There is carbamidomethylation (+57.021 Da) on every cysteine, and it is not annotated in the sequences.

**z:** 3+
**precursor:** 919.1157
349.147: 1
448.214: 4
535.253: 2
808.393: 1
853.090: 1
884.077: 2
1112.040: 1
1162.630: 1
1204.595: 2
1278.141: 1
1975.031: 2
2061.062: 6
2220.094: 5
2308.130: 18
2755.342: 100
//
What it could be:
1. SNFVSCSDSATLPQVADHLDHIK(+86.04)K (confidence 0.40)
Measured neutral mass: 2754.325 Da
Fragment ions: 349.147 [b3]; 448.214 [b4]; 535.253 [b5]; 1162.630 [y9]; 2061.062 [y18]; 2308.130 [y20]; 2755.342 [precursor]

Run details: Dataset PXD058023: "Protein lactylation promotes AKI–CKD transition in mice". The material is from Mus musculus. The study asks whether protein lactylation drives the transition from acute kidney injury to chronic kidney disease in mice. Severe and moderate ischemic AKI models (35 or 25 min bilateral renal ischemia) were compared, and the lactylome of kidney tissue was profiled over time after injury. Sample conditions: material: kidney. The digestion used trypsin. MS/MS acquired on timsTOF Pro. Fragment m/z values are singly charged equivalents where a charge could be assigned, and as recorded otherwise.